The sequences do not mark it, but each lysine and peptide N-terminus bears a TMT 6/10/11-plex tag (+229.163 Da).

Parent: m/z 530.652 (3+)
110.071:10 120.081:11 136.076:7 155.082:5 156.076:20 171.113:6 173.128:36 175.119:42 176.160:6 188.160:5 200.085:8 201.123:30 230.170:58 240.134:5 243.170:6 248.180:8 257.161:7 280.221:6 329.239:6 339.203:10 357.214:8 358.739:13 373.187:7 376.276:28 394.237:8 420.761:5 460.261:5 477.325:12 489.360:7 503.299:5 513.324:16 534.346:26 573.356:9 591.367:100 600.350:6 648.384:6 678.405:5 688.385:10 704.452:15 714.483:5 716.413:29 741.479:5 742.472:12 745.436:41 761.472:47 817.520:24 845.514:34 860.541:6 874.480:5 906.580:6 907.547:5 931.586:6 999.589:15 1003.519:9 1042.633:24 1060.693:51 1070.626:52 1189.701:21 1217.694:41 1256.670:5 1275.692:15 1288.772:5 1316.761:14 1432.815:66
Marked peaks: 120.081 -> F immonium | 175.119 -> y(1) | 230.170 -> cleaved tag | 257.161 -> y(2)-NH3 | 358.739 -> b(2)²⁺ | 373.187 -> PGAF internal | 503.299 -> y(4)-NH3 | 591.367 -> y(5) | 600.350 -> b(7)-H2O²⁺ | 648.384 -> y(6) | 745.436 -> y(7) | 817.520 -> a(3) | 845.514 -> b(3) | 874.480 -> y(8) | 999.589 -> b(5) | 1003.519 -> y(9) | 1042.633 -> a(6) | 1070.626 -> b(6) | 1189.701 -> a(7) | 1217.694 -> b(7) | 1288.772 -> a(8) | 1316.761 -> b(8)
Putative peptide: KEEPGAFVVR, 99%
Formula: C67[13C]8H122N16[15N]2O19
Monoisotopic mass: 1588.9343 Da
Bonds covered: 9 of 9
Species: Canis lupus
Precursor neutral mass: 1588.934 Da

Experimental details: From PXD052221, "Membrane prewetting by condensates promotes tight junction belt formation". The sample is from Canis lupus familiaris. Sample details: strain: MDCK-II. Proteins were digested with trypsin. Acquired on Orbitrap Fusion Lumos.